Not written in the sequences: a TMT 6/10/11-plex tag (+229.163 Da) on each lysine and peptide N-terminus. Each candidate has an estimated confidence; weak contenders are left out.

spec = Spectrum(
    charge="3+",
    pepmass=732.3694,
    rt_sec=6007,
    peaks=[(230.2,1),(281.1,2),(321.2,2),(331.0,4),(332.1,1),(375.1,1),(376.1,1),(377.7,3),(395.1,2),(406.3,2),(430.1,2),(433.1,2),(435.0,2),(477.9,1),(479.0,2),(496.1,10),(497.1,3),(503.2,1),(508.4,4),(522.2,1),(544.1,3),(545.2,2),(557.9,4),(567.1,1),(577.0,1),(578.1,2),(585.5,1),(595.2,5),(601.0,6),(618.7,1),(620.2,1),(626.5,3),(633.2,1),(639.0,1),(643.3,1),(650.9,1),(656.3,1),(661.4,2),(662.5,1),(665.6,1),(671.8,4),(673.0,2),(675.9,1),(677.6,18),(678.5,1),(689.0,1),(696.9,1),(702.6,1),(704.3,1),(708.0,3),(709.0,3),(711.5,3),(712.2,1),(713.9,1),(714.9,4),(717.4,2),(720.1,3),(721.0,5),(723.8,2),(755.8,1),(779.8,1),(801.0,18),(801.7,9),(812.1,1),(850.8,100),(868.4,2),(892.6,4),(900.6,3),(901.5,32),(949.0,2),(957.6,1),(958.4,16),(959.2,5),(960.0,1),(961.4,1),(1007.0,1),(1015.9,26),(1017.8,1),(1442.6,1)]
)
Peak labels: 395.1 -> y3 +NDF | 496.1 -> y4 +T | 595.2 -> y5 +V | 544.1 -> b3 +SIN | 557.9 -> b9++ | 626.5 -> b10++ +H | 708.0 -> b11++ +Y | 801.0 -> b13++ +GE | 850.8 -> b14++ +V | 901.5 -> b15++ +T | 958.4 -> b16++ +N | 1015.9 -> b17++ +D | 479.0 -> y4-NH3 | 497.1 -> y4 13C | 545.2 -> b3 13C
Candidate: SINPLGGFVHYGEVTNDF (very high)
PTMs: only the fixed ones; Elemental formula: C98[13C]4H148N23[15N]O30; Theoretical neutral mass: 2194.0898 Da; Mass error: -1.5 ppm; Backbone bonds with an ion: 9 of 17; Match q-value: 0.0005; From protein: Large ribosomal subunit protein uL3 (RPL3, P39023); Taxon: Homo sapiens; Peptide ends: one end was not made by the enzyme; Residues whose order the peaks leave open: S1-N3, P4-V9, G12-E13

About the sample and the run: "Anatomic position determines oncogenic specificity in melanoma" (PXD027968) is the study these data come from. The sample analysed here came from Homo sapiens. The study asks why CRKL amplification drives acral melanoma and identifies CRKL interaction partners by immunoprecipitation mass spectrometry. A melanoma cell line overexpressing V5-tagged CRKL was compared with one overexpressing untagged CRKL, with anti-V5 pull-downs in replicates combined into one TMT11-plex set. Experimental condition: strain: WM3918; material: melanoma cells; genotype: CRKL overexpression; extract: anti-V5 immunoprecipitation; multiplexed groups: V5-tagged CRKL bait (6 replicates) and untagged CRKL control (5 replicates). The proteins had been digested by trypsin. The peptide ions were fragmented by CID; the mass spectrometer was Orbitrap Fusion Lumos. MS2 resolution: low (0.5 m/z tolerance).